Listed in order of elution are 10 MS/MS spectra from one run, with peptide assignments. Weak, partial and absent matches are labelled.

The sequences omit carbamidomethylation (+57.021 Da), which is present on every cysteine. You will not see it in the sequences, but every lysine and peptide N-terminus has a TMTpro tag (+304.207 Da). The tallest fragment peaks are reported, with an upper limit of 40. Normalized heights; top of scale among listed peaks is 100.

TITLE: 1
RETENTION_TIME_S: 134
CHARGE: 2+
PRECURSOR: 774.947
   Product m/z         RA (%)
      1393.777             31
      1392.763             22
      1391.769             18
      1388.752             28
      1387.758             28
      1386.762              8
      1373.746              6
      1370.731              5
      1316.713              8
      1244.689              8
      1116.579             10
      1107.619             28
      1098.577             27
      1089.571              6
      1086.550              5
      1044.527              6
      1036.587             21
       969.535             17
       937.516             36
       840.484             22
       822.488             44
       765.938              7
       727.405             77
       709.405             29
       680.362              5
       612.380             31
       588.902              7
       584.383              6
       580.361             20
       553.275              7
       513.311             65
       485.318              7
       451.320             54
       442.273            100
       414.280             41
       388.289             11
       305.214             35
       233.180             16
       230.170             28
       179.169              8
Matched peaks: y1+ 451.320, y2+ 580.361, y3+ 709.405, y4+ 822.488, y5+ 937.516, y6+ 1036.587, y7+ 1107.619, b1+ 442.273, b2+ 513.311, b3+ 612.380, b4+ 727.405, b5+ 840.484, b6+ 969.535, b7+ 1098.577, a1+ 414.280, a2+ 485.318, a3+ 584.383, precursor-H2O++ 765.938, cleaved tag 305.214
Possible peptides: {"HAVDIEEK": 0.99}
Source protein: Septin-4 (SEPTIN4, O43236); Position in protein: 191-198; Neutral mass: 1547.879 Da

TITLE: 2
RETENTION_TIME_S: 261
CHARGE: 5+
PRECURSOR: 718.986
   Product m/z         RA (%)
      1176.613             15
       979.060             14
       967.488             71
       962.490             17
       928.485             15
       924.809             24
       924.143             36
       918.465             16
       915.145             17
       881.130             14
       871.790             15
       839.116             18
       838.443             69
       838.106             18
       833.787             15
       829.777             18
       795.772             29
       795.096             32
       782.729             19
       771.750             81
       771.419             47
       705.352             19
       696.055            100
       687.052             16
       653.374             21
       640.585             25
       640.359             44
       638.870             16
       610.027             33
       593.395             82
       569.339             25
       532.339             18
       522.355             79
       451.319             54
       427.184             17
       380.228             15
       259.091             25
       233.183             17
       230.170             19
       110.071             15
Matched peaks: y1+ 451.319, y2+ 522.355, y3+ 593.395, b5++ 569.339, b8+++ 610.027, b9++ 979.060, b10+++ 696.055, b12+++ 771.419, b13+++ 795.096, b14+++ 838.106, b15+++ 881.130, b16+++ 924.143, internal EE 259.091, internal EPEA 427.184, b12+++ isotope 771.750
Possible peptides: {"KEAAEEKEEEPEAEEEEVAAK": 0.99}
Source protein: Neurofilament medium polypeptide (NEFM, P07197); Position in protein: 489-509; Neutral mass: 3589.894 Da

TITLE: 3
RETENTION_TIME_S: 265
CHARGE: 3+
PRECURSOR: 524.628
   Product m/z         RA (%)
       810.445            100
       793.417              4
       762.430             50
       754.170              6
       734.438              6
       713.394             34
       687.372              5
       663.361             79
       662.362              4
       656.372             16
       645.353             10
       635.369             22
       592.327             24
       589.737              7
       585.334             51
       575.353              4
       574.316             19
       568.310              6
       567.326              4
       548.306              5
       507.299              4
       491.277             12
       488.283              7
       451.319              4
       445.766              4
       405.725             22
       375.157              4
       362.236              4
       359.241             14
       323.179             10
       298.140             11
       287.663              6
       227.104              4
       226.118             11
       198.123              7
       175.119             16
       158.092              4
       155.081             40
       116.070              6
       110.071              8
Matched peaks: y1+ 175.119, y3+ 359.241, y4+ 488.283, y5+ 585.334, y6+ 656.372, y7+ 713.394, y8+ 810.445, y8++ 405.725, b1+ 362.236, b2+ 491.277, b3+ 592.327, b4+ 663.361, b5+ 762.430, y1-NH3+ 158.092, y5-H2O+ 567.326, y5-NH3+ 568.310, y8-NH3+ 793.417, b3-H2O+ 574.316, b4-H2O+ 645.353, a4+ 635.369, a5+ 734.438, internal PG 155.081, internal PGA 226.118, internal PE 227.104, internal APE 298.140
Possible peptides: {"GETAVPGAPEALR": 0.99}
Source protein: Glycerol-3-phosphate phosphatase (PGP, A6NDG6); Position in protein: 42-54; Neutral mass: 1570.862 Da

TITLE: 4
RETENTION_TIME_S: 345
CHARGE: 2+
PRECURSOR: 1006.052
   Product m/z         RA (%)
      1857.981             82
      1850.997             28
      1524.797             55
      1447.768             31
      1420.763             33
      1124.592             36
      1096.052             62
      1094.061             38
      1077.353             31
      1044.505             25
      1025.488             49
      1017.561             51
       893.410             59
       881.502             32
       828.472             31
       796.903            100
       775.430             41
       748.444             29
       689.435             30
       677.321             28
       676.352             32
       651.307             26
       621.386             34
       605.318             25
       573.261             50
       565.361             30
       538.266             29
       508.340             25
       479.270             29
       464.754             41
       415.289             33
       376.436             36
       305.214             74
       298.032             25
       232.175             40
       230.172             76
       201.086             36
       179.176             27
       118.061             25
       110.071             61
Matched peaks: y2+ 508.340, y3+ 565.361, b3+ 605.318, b4+ 676.352, b5+ 775.430, b7+ 1017.561, cleaved tag 305.214
Possible peptides: {"DGQAVLENVSEGGK": 0.90}
Source protein: N-acylglucosamine 2-epimerase (RENBP, P51606); Position in protein: 231-244; Neutral mass: 2010.089 Da

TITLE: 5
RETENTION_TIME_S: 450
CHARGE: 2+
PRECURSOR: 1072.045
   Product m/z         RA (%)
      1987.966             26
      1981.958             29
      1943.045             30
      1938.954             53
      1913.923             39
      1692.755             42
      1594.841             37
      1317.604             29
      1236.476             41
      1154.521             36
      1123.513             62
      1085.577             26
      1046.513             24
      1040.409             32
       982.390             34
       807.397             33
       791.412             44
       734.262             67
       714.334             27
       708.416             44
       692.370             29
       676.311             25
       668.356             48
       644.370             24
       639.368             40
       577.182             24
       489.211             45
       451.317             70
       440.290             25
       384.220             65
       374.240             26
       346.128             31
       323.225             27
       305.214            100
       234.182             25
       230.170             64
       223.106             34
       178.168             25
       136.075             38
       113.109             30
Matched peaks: y1+ 451.317, y3+ 708.416, y6+ 1085.577, b3+ 668.356, b11+ 1692.755, a1+ 440.290, imm(Y) 136.075, cleaved tag 305.214
Possible peptides: {"YEAFQDETFQEK": 0.90}
Source protein: Hephaestin (HEPH, Q9BQS7); Position in protein: 433-444; Neutral mass: 2142.075 Da

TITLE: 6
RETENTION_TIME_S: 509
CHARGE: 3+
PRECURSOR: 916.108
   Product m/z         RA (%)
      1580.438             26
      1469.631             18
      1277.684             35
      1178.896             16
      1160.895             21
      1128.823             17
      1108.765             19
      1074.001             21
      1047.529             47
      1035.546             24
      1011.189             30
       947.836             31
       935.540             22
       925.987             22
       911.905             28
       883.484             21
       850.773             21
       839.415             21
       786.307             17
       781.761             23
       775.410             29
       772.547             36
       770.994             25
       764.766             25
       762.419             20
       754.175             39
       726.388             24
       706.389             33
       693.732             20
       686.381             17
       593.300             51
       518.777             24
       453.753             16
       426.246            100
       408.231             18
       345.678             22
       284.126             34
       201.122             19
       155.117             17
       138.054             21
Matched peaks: y4+ 426.246, y8+ 726.388, y15+ 1469.631, b3+ 593.300, b4+ 706.389, b7+ 1035.546, b9+ 1277.684, y18-H2O++ 911.905, b5-H2O+ 775.410, internal PAD 284.126
Possible peptides: {"CGALSLELEPADCGQDTAGAPPGR": 0.90}
Source protein: Heat shock 70 kDa protein 12B (HSPA12B, Q96MM6); Position in protein: 627-650; Neutral mass: 2745.302 Da

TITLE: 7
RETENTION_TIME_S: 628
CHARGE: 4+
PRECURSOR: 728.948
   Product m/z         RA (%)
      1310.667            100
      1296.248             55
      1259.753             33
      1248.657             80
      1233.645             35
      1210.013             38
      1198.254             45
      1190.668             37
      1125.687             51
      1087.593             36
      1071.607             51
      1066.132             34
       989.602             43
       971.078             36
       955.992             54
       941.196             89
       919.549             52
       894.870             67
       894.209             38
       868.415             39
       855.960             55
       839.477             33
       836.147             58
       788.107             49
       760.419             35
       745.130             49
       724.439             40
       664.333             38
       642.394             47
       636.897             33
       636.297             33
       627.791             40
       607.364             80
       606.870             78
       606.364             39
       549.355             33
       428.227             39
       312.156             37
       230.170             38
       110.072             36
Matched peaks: b5++ 549.355, b6++ 606.870, b7++ 642.394, precursor-H2O++++ 724.439
Possible peptides: {"GFKGVDAQGTLSKIFK": 0.60, "other": 0.40}
Neutral mass: 2911.763 Da

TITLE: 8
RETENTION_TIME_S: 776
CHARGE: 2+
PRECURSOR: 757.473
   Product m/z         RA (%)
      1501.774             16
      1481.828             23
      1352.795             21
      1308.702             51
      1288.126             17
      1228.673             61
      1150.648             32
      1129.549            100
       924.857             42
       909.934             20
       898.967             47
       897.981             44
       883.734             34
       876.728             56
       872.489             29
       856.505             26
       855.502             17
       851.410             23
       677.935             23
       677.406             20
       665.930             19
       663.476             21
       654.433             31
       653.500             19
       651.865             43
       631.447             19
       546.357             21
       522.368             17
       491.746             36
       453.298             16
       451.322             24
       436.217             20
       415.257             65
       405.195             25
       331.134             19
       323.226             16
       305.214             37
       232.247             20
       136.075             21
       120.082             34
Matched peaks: y1+ 451.322, y4+ 855.502, b2+ 546.357, a3+ 631.447, imm(F) 120.082, cleaved tag 305.214
Possible peptides: {"LQLWAFK": 0.90}
Source protein: FH1/FH2 domain-containing protein 1 (FHOD1, Q9Y613); Position in protein: 781-787; Neutral mass: 1512.931 Da

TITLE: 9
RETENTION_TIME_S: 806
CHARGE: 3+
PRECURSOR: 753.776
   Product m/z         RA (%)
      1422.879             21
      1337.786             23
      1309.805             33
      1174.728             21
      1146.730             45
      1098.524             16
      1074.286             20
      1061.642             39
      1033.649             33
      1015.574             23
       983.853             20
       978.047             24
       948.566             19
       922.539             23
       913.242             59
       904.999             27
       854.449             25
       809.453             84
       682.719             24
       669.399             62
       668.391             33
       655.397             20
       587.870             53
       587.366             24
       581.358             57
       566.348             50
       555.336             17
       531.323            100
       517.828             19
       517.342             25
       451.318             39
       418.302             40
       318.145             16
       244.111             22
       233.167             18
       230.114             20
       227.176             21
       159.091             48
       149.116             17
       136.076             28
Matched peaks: y1+ 451.318, y2+ 566.348, y4+ 809.453, y5+ 922.539, b6+ 948.566, b7+ 1061.642, b7++ 531.323, b8+ 1174.728, b8++ 587.870, b9+ 1337.786, b9++ 669.399, b13++ 904.999, a7+ 1033.649, a8+ 1146.730, internal LL 227.176, imm(Y) 136.076, imm(W) 159.091
Possible peptides: {"RPFGVSLLYIGWDK": 0.99}
Source protein: Proteasome subunit alpha type-4 (PSMA4, P25789); Position in protein: 128-141; Neutral mass: 2258.306 Da

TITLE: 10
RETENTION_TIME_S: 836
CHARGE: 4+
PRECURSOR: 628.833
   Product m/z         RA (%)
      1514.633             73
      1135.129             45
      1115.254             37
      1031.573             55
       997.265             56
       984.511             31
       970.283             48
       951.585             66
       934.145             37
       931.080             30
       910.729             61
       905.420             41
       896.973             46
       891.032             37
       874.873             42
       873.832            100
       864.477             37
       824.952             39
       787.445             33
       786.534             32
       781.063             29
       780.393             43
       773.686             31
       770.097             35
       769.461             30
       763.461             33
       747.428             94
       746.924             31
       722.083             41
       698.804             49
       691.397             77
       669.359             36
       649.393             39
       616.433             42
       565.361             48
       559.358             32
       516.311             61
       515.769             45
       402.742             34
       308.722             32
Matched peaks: y7+ 905.420, b4+ 691.397, b16-H2O++ 1031.573
Possible peptides: {"ADLSIPDLHEIVTEELEER": 0.60, "other": 0.40}
Neutral mass: 2511.303 Da

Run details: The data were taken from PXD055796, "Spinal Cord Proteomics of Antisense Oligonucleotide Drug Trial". The sample is from Homo sapiens. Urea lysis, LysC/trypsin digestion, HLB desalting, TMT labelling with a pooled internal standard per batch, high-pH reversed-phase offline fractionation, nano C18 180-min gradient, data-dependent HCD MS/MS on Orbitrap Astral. Sample details: run type: fraction series; material: spinal cord tissue; extract: high-pH reversed-phase peptide fraction; fraction: 55. The protease used was trypsin. The fragmentation method was HCD, and the measurements were made on Orbitrap Astral.